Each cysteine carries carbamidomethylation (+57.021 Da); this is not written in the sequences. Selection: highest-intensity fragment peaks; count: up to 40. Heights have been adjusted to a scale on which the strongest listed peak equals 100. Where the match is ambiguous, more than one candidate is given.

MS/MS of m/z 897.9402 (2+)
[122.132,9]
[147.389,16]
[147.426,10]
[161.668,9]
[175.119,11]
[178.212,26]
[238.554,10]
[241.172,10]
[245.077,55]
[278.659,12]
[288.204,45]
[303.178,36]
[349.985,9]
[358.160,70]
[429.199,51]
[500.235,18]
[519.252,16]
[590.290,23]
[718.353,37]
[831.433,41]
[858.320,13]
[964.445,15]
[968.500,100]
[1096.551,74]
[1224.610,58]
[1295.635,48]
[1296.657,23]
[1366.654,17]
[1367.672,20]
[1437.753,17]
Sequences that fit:
* DELAAAQQHLQASEQR: 99%
Molecular formula: C73H119N25O28 | Monoisotopic mass: 1793.8656 Da | Error: +0.1 ppm | Explained intensity: 73% | Cleavages seen: 13 of 15 | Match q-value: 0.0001 | Precursor neutral mass: 1793.866 Da | Order not fixed by the main ion series: D1-E2, S13-E14
Assignments: 175.119 -> y1 | 303.178 -> y2 | 519.252 -> y4 | 590.290 -> y5 | 718.353 -> y6 | 831.433 -> y7 | 968.500 -> y8 | 1096.551 -> y9 | 1224.610 -> y10 | 1295.635 -> y11 | 245.077 -> b2 | 358.160 -> b3 | 429.199 -> b4 | 500.235 -> b5 | 964.445 -> b9

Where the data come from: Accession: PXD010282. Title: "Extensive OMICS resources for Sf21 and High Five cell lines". The study's record names Spodoptera frugiperda and Trichoplusia ni. Conditions of this sample: strain: High Five; material: cells; extract: tryptic peptides, high pH reversed-phase prefractionated; method: MaxQuant Andromeda peak list, HCD FTMS. Proteolysis was carried out with trypsin. Peaks come from MaxQuant's processed lists, in which most multiply charged fragments are given as 1+.